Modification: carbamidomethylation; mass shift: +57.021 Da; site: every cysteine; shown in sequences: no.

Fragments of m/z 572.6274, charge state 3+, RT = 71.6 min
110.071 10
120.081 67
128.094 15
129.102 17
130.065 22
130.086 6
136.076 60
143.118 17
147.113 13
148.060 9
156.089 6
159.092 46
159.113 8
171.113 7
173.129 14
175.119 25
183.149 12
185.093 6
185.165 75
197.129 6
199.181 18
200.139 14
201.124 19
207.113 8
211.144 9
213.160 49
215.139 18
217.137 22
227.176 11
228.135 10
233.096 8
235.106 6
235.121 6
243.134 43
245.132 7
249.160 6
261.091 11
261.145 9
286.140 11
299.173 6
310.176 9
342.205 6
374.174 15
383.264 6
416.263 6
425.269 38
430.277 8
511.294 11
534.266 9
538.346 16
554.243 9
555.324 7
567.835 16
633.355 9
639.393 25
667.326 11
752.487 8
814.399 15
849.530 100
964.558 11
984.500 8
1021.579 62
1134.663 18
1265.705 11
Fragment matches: F immonium = 120.081, y_1-H2O = 129.102, y_1-NH3 = 130.086, Y immonium = 136.076, y_1 = 147.113, a_2 = 200.139, b_2 = 228.135, b_3 = 299.173, y_2 = 310.176, y_4 = 554.243, y_5 = 667.326, y_6 = 814.399, y_8 = 984.500
Rank 1: NLAYQAAGLFLDEYK
ID confidence: 0.99
PTMs: none
Formula: C80H118N18O24
Bonds covered: 8 of 14
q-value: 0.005
From protein: 4-diphosphocytidyl-2-C-methyl-D-erythritol kinase (ispE, A0A857DF96)
Residues the ladder does not order: N1-L2, Y4-A7, G8-L9, D12-E13

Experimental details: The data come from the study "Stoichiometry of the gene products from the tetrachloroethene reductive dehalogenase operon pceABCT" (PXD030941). Biological source: Dehalobacter restrictus. Sonication lysis, ultracentrifugation into soluble and membrane fractions, RapiGest, reduction/alkylation, Trypsin/LysC digestion, C18 stage tip; nanoLC C18 150 min gradient on Orbitrap Exploris 480, DDA top10 HCD. Proteins were cut into peptides with trypsin. Instrument and fragmentation method: Orbitrap Exploris 480, HCD.